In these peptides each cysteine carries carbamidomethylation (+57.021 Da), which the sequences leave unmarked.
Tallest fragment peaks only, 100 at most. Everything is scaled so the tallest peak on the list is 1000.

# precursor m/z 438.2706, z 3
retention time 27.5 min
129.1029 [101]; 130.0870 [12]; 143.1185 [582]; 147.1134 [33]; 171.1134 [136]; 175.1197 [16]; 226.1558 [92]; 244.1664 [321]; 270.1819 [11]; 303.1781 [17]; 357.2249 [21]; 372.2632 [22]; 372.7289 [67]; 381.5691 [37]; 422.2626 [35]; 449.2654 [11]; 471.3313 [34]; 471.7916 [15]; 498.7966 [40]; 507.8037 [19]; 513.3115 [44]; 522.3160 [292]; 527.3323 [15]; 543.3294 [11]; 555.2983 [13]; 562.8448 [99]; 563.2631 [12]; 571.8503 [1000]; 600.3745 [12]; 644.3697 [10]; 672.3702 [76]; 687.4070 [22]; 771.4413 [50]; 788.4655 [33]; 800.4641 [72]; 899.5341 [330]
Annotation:
  129.10 y1-H2O
  130.09 y1-NH3
  143.12 a2
  147.11 y1
  171.11 b2
  226.16 y2-H2O
  244.17 y2
  270.18 b3
  357.22 internal-VTR
  372.26 y3
  381.57 y10³⁺
  471.33 y4
  471.79 y8²⁺
  513.31 y9-H2O²⁺
  522.32 y9²⁺
  527.33 b5
  562.84 y10-H2O²⁺
  571.85 y10²⁺
  600.37 y5
  687.41 y6
Proposed peptide: GIVTRVSEVKPK
Conf.: 99%
Competing matches: none in contention
Modified residues: none
Theoretical neutral mass: 1311.7874 Da
Error: +1.9 ppm
Intensity explained: 78%
Cleavages seen: 10 of 11
Source protein: DNA replication licensing factor MCM7 (MCM7, P33993)
Species: Homo sapiens
Neutral mass: 1311.790 Da
Order taken from the database: G1-I2

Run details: Organism: Homo sapiens. Digest: trypsin. Acquired with HCD fragmentation.